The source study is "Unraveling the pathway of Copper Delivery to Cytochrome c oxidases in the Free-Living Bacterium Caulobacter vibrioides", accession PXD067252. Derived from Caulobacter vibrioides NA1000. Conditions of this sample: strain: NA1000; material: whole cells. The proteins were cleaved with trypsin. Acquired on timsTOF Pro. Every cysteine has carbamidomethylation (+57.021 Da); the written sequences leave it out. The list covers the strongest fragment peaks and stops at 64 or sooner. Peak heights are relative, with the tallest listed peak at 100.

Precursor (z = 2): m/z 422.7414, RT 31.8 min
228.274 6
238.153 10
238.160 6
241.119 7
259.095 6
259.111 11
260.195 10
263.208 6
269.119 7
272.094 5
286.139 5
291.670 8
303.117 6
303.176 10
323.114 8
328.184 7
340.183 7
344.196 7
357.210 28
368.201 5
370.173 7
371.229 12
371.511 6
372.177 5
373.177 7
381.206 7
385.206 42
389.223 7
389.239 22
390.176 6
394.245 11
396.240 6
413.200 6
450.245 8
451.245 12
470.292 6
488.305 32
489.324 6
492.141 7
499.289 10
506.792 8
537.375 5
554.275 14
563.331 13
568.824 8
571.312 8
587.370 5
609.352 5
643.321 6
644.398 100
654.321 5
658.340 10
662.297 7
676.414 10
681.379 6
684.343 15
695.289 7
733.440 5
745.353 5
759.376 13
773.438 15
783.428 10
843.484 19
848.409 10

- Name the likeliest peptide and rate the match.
    AEGVVEIK 0.99

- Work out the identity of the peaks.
  260.195 (y2); 389.239 (y3); 488.305 (y4); 587.370 (y5); 644.398 (y6); 773.438 (y7); 371.229 (y3-18); 470.292 (y4-18); 286.139 (internal EGV); 328.184 (internal VVE); 385.206 (internal EGVV)

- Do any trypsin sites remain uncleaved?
  None were missed.